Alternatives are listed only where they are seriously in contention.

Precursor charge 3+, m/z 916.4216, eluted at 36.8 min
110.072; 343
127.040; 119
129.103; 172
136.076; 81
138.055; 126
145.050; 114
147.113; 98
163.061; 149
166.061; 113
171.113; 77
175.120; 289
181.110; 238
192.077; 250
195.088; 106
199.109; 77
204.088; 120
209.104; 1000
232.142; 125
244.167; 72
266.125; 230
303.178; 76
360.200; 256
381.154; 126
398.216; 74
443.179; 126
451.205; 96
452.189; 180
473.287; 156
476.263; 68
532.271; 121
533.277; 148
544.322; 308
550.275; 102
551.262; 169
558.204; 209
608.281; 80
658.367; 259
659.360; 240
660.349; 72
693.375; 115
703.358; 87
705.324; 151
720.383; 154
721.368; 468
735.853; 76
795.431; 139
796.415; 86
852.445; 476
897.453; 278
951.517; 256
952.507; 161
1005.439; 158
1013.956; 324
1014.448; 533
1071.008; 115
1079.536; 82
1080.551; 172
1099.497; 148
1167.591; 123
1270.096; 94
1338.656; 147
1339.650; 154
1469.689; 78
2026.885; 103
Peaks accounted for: 175.120 = y1 | 232.142 = y2 | 303.178 = y3 | 360.200 = y4 | 473.287 = y5 | 544.322 = y6 | 658.367 = y7 | 795.431 = y8 | 398.216 = y8(2+) | 852.445 = y9 | 951.517 = y10 | 476.263 = y10(2+) | 1080.551 = y11 | 1167.591 = y12 | 1338.656 = y14 | 1469.689 = y15 | 2026.885 = y20 | 1013.956 = y20(2+) | 1270.096 = y26(2+) | 209.104 = b2 | 266.125 = b3 | 381.154 = b4 | 452.189 = b5 | 551.262 = b6 | 608.281 = b7 | 721.368 = b8 | 532.271 = y11-NH3(2+) | 1005.439 = y20-NH3(2+) | 703.358 = b8-H2O | 181.110 = a2 | 693.375 = a8 | 171.113 = AV internal | 195.088 = HG internal | 199.109 = PT internal | 443.179 = PTED internal | 558.204 = PTEDD internal | 110.072 = immonium H | 1339.650 = y14 isotope
Candidates:
- AHGN[Deamidated]AVGLPTEDDMGNSEVGHNALGAGR - 0.75
- AHGNAVGLPTEDDMGN[Deamidated]SEVGHNALGAGR - 0.10
- other - 0.15
Localization is not certain.
Observed mass: 2746.243 Da

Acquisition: Protease for the digest: trypsin. Frag. method: HCD.